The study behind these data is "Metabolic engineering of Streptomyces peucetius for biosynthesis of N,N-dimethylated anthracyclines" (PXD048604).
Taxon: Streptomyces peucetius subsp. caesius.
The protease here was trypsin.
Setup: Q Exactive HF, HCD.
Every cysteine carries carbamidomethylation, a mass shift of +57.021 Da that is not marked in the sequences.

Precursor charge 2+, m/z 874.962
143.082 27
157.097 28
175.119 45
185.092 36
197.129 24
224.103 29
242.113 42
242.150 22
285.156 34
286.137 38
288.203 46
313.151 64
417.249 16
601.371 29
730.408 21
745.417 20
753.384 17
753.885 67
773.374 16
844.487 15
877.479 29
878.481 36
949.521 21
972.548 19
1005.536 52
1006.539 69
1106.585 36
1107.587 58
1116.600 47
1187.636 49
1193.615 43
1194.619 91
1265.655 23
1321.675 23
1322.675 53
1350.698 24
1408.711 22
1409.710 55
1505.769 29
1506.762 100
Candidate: VADLYAGSGAVGLEALSR, fairly high
Mods: none; Chemical formula: C76H125N21O26; Calculated monoisotopic mass: 1747.9105 Da; Bond coverage: 8 of 17; From protein: 16S rRNA (Guanine(966)-N(2))-methyltransferase RsmD (rsmD, A0ABY6ICQ2); Residues: 49-66
Assigned peaks: 175.119 = y1, 745.417 = y7, 844.487 = y8, 972.548 = y10, 1116.600 = y12, 1187.636 = y13, 1350.698 = y14, 286.137 = b3
Likely interfering peptide: AAVPSGASTGAFEALELR [z=2] - 143.082 = b2, 242.150 = b3, 288.203 = y2, 730.408 = y6, 877.479 = y7, 1005.536 = y9, 1106.585 = y10, 1193.615 = y11, 1321.675 = y13, 1408.711 = y14